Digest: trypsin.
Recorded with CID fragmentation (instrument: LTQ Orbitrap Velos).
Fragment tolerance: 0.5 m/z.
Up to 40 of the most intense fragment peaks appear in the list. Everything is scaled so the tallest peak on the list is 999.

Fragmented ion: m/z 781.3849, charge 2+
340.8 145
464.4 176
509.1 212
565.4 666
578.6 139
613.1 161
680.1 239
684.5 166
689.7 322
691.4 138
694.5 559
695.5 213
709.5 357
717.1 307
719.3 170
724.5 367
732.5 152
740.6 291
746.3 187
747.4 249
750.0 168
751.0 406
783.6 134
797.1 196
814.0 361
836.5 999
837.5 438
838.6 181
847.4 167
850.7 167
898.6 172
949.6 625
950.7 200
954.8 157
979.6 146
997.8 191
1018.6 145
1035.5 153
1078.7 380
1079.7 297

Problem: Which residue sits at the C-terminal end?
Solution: R, arginine.

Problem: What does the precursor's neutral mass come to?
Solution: Neutral mass: 1560.755 Da; formula: (m/z − 1.00728) × 2.

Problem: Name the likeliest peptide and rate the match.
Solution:
1. AIGNGAELAAETGMTR 0.99

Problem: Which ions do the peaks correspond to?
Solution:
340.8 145 n/a
464.4 176 y4
509.1 212 n/a
565.4 666 y5
578.6 139 n/a
613.1 161 n/a
680.1 239 n/a
684.5 166 n/a
689.7 322 y14 2+
691.4 138 n/a
694.5 559 y6
695.5 213 y6 isotope
709.5 357 n/a
717.1 307 n/a
719.3 170 n/a
724.5 367 n/a
732.5 152 n/a
740.6 291 n/a
746.3 187 n/a
747.4 249 y7-H2O
750.0 168 n/a
751.0 406 n/a
783.6 134 n/a
797.1 196 n/a
814.0 361 n/a
836.5 999 y8
837.5 438 y8 isotope
838.6 181 n/a
847.4 167 n/a
850.7 167 b10-H2O
898.6 172 n/a
949.6 625 y9
950.7 200 y9 isotope
954.8 157 n/a
979.6 146 b11-H2O
997.8 191 n/a
1018.6 145 n/a
1035.5 153 n/a
1078.7 380 y10
1079.7 297 y10 isotope

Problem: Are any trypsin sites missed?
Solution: Missed sites: 0.

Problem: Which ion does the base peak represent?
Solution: For m/z 836.5, the assignment is y8: the last 8 residues (AAETGMTR), charge 1+.

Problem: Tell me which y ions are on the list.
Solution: y4, y5, y6, y8, y9, y10 and y14.